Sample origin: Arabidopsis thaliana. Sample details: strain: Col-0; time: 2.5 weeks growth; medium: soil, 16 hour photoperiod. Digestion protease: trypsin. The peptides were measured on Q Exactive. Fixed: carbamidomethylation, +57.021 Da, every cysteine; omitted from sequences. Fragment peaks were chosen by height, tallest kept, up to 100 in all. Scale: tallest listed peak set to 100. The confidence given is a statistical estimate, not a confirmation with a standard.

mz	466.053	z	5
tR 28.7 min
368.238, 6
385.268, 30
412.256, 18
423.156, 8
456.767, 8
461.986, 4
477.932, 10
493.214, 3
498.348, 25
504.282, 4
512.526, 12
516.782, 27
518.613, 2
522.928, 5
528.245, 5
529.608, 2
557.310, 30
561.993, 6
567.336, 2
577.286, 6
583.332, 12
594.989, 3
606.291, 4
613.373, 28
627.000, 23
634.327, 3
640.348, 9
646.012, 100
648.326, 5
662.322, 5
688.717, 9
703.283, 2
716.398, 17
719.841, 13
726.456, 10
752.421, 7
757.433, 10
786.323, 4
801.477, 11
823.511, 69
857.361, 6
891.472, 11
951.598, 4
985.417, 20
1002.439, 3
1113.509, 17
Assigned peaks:
y17^3 646.012
y7 823.511
y5 613.373
y4 498.348
y16^3 627.000
y7^2 412.256
y15^2 891.472
y6 726.456
y13^2 757.433
y18^3 688.717
y3-NH3 368.238
y8 951.598
y10-NH3^2 567.336
Shortlist:
1. VYKGPDH(ox)PHEAQKPLDLPIR - tentative
2. VYKGP(ox)DHPHEAQKPLDLPIR - speculative
3. VYKGPDHPH(ox)EAQKPLDLPIR - speculative
The site of the modification is ambiguous.
Observed mass: 2325.229 Da